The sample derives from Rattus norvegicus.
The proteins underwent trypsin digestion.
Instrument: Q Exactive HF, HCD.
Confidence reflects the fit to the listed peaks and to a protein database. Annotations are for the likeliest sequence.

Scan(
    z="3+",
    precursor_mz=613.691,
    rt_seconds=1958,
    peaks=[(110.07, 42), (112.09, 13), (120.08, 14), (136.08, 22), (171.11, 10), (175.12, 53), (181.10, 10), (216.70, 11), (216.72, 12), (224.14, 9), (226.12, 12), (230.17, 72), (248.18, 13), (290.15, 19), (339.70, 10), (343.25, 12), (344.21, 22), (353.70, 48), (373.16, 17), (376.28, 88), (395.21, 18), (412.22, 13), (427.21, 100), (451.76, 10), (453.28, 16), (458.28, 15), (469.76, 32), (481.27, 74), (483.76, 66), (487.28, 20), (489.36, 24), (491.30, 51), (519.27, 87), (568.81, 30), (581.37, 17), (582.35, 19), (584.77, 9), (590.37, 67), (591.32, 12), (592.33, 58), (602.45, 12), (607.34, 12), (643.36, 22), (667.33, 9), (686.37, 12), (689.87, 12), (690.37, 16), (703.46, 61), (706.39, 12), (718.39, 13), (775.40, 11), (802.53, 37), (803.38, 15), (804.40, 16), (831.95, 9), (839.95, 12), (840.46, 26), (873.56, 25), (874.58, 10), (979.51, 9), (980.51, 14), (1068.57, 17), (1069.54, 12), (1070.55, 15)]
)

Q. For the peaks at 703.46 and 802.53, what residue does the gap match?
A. The spacing of 99.07 matches valine (V), whose residue mass is 99.07.

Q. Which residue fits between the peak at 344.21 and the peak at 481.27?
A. The gap comes to 137.06. The residue that fits is histidine (H), residue mass 137.06.

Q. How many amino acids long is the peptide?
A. Number of residues: 12.

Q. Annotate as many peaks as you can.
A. 376.28 = y1 | 491.30 = y2 | 590.37 = y3 | 703.46 = y4 | 802.53 = y5 | 873.56 = y6 | 344.21 = b1 | 481.27 = b2 | 706.39 = b4 | 353.70 = b4^2 | 427.21 = b5^2 | 483.76 = b6^2 | 519.27 = b7^2 | 568.81 = b8^2 | 453.28 = a2 | 171.11 = AV internal | 226.12 = PQ internal | 373.16 = PQM(+15.99) internal | 110.07 = imm. H | 230.17 = intact tag

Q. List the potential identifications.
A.
#1 (+229.16)-NHPQM(+15.99)IAVLVDK(+229.16) [99%]